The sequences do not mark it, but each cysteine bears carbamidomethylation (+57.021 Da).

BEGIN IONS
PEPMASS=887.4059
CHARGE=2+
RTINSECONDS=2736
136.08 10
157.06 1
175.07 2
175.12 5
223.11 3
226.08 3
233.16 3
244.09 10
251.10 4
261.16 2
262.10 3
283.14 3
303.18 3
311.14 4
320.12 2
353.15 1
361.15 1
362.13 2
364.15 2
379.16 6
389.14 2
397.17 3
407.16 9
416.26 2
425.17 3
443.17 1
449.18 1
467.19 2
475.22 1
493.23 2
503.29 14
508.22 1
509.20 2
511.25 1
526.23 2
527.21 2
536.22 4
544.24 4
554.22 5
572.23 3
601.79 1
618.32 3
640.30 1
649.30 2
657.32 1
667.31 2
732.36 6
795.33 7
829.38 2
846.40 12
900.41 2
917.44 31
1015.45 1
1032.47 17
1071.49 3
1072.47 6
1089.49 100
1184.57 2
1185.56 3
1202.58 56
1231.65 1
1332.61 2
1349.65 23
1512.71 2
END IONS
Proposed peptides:
- SSSYFLGDANNDSLQR: almost certain, 99%
Modified residues: none; Chemical formula: C74H112N22O29; Theoretical neutral mass: 1772.7966 Da; Precursor error: +0.4 ppm; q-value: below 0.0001; Order not shown by the fragments: none
Ions assigned: 175.12 (y1), 303.18 (y2), 416.26 (y3), 503.29 (y4), 618.32 (y5), 732.36 (y6), 846.40 (y7), 917.44 (y8), 1032.47 (y9), 1089.49 (y10), 1202.58 (y11), 601.79 (y11 2+), 1349.65 (y12), 1512.71 (y13), 175.07 (b2), 262.10 (b3), 425.17 (b4), 572.23 (b5), 829.38 (y7-NH3), 900.41 (y8-NH3), 1015.45 (y9-NH3), 1071.49 (y10-H2O), 1072.47 (y10-NH3), 1184.57 (y11-H2O), 1185.56 (y11-NH3), 1332.61 (y12-NH3), 157.06 (b2-H2O), 244.09 (b3-H2O), 407.16 (b4-H2O), 554.22 (b5-H2O), 667.31 (b6-H2O), 397.17 (a4), 544.24 (a5), 223.11 (internal-SY-CO), 233.16 (internal-FL-CO), 251.10 (internal-SY), 261.16 (internal-FL), 283.14 (internal-YF-CO), 311.14 (internal-YF), 511.25 (internal-SYFL), 136.08 (Y immonium)

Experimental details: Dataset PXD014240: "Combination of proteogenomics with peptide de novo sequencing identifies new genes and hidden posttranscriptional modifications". This sample is of Sordaria macrospora origin. Experimental condition: strain: R19027 (wild type); genotype: wild type; genome: PRJNA391581; material: mycelium; time: 7 days; medium: BMM liquid medium; method: trypsin digestion, pH 8. The protease here was trypsin.